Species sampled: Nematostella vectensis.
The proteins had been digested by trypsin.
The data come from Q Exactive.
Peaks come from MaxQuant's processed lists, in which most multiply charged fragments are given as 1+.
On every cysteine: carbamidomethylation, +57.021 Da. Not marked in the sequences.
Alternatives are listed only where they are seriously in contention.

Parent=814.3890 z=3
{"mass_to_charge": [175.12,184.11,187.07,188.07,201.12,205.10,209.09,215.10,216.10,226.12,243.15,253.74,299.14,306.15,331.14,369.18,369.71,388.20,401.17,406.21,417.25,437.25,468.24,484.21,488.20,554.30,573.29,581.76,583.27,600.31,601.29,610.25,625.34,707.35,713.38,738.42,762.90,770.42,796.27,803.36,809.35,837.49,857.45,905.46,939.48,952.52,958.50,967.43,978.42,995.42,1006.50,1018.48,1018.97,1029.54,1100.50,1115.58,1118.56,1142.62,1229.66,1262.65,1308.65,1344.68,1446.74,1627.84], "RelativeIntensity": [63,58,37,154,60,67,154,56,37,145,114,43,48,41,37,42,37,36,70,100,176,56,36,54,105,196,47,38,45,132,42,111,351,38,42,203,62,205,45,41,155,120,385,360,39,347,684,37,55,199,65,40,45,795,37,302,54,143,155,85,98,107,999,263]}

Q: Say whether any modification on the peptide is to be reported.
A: No, there is none to report.

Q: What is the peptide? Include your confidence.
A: NKYDSGSGWPSFYDVIAHGNVK
Est. probability: 0.99
Also possible: none

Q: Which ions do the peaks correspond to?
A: 215.10 -> int(DV), 226.12 -> b_2-NH3+, 243.15 -> b_2+, 331.14 -> int(SGW), 369.71 -> y_7++, 388.20 -> b_3-H2O+, 406.21 -> b_3+, 417.25 -> y_4+, 468.24 -> y_9-NH3++, 554.30 -> y_5+, 610.25 -> int(PSFYD), 625.34 -> y_6+, 738.42 -> y_7+, 809.35 -> b_8+, 837.49 -> y_8+, 952.52 -> y_9+, 967.43 -> a_9+, 995.42 -> b_9+, 1018.48 -> y_19++, 1115.58 -> y_10+, 1262.65 -> y_11+, 1446.74 -> y_13+

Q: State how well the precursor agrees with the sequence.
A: Referenced to the computed m/z of 814.3889, the error is +0.2 ppm.

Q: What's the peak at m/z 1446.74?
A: The signal at m/z 1446.74 corresponds to y_13+, namely the last 13 residues (PSFYDVIAHGNVK), charge 1+.